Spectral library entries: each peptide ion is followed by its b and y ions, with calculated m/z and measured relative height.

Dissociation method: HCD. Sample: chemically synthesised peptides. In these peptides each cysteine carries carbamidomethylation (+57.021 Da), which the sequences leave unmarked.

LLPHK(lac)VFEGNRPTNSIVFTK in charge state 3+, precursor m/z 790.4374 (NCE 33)
147.113 78 y1
227.175 25 b2
248.160 72 y2
395.229 75 y3
494.297 22 y4
503.782 10 y9 2+
667.365 33 y12 2+
731.886 11 y13 2+
805.420 42 y14 2+
854.954 82 y15 2+
881.965 27 b15 2+
938.507 20 b16 2+
955.013 100 y16 2+
988.042 15 b17 2+
1006.557 20 y9
1023.542 35 y17 2+
1072.068 76 y18 2+
1462.765 14 y13

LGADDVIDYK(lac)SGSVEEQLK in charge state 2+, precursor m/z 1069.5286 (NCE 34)
147.113 38 y1
171.113 23 b2
242.150 38 b3
260.197 19 y2
357.177 40 b4
388.255 24 y3
472.204 73 b5
517.298 51 y4
571.272 48 b6
646.341 48 y5
745.409 31 y6
832.441 31 y7
889.463 48 y8
976.495 99 y9
1176.611 78 y10
1339.674 78 y11
1454.701 100 y12
1567.785 82 y13

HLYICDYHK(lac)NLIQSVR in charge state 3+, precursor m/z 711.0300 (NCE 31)
175.119 69 y1
251.150 100 b2
274.187 8 y2
361.219 17 y3
414.214 25 b3
415.248 2 y7 2+
489.278 16 y4
583.836 39 y9 2+
602.362 22 y5
665.367 46 y10 2+
715.446 7 y6
722.881 1 y11 2+
765.364 3 b11 2+
802.355 2 b6
802.896 3 y12 2+
821.906 11 b12 2+
829.489 60 y7
929.451 3 b14 2+
940.970 5 y14 2+
965.419 1 b7
1029.605 34 y8
1166.664 13 y9
1329.727 4 y10